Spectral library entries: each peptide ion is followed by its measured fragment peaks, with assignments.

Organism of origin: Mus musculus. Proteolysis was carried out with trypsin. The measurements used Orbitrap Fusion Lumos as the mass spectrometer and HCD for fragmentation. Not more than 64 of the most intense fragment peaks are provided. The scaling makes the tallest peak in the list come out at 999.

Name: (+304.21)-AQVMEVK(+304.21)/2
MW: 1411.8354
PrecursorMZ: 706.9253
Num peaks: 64
110.071 40
139.523 34
173.149 58
175.156 50
178.053 33
178.263 265
185.092 34
210.025 67
230.157 42
230.170 648
232.177 87
248.194 46
256.129 60
261.089 34 int(ME)
305.214 353 tag ion
348.256 200 a1
376.251 613 b1
388.288 78
451.320 938 y1
476.315 118 a2
488.218 40 int(QVME)
504.310 823 b2
525.255 79
527.253 46
550.389 540 y2
575.385 259 a3
591.198 52
603.379 717 b3
614.248 36
616.247 78
649.226 320
661.420 60 y3-H2O
679.431 351 y3
685.401 118
685.734 41
697.922 34 precursor-H2O(2+)
734.419 432 b4
805.407 35
806.406 39
810.391 36
810.473 545 y4
835.470 129 a5
863.461 999 b5
909.541 253 y5
934.535 72 a6
949.034 55
949.538 77
962.531 568 b6
974.019 34
980.540 73
1019.583 33 y6-H2O
1020.572 71 y6-NH3
1037.598 242 y6
1098.583 40
1108.637 183
1181.662 35
1183.682 238
1235.695 54
1237.695 56
1238.699 77
1240.707 59
1252.708 374
1255.720 796
1256.722 904
Posterior probability: 99%